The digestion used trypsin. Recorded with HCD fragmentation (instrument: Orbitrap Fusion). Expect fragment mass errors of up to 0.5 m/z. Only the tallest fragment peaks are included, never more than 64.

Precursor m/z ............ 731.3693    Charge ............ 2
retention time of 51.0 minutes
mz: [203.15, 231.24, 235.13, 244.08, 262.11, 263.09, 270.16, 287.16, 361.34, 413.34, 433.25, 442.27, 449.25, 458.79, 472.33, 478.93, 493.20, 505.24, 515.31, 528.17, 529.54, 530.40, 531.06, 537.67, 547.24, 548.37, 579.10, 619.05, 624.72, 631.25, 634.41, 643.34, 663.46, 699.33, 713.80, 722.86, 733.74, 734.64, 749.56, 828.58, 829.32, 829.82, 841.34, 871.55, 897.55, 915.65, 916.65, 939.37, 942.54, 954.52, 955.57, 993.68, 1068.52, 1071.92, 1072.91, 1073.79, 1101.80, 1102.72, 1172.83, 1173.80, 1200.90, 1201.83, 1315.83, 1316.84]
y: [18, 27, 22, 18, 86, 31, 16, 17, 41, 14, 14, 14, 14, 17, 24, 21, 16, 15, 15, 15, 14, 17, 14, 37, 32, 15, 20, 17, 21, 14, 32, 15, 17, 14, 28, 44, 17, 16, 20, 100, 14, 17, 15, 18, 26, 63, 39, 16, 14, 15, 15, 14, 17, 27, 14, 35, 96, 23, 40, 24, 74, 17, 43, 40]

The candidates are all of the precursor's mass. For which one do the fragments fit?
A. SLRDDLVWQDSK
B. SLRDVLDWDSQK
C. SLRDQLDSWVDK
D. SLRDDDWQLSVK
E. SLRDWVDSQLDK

The peptide is SLRDQLDSWVDK (C).

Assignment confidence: 0.99
Annotated peaks: 262.11 (y2), 361.34 (y3), 472.33 (b4), 530.40 (y4-NH3), 547.24 (y4), 548.37 (y4 iso1), 634.41 (y5), 722.86 (parent-H2O 2+), 749.56 (y6), 828.58 (b7), 897.55 (b8-H2O), 915.65 (b8), 916.65 (b8 iso1), 1101.80 (b9), 1102.72 (b9 iso1), 1200.90 (b10), 1201.83 (b10 iso1), 1315.83 (b11), 1316.84 (b11 iso1)